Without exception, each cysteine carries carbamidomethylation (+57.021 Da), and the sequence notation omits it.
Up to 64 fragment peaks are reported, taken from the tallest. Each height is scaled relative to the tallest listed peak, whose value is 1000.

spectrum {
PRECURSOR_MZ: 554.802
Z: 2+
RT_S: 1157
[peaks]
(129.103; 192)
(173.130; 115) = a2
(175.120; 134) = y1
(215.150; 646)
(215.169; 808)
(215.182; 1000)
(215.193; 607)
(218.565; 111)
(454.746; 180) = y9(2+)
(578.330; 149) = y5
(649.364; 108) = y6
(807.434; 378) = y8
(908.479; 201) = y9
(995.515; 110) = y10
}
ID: ISTGTASSTKR
Confidence in the match: 99%
Runners-up: none found
Mods: none; Elemental formula: C44H81N15O18; Calculated mass: 1107.5884 Da; Intensity explained: 29%; Protein match: Cytospin-A (SPECC1L, Q69YQ0); Location: 100-110; Protein's organism: Homo sapiens; Observed mass: 1107.589 Da; Stretches of unproven order: G4-T5, S7-K10

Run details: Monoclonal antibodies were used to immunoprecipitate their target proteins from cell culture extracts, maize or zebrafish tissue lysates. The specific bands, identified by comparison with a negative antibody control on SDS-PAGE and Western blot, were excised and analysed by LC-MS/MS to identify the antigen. Enzyme: trypsin. The fragmentation method was HCD.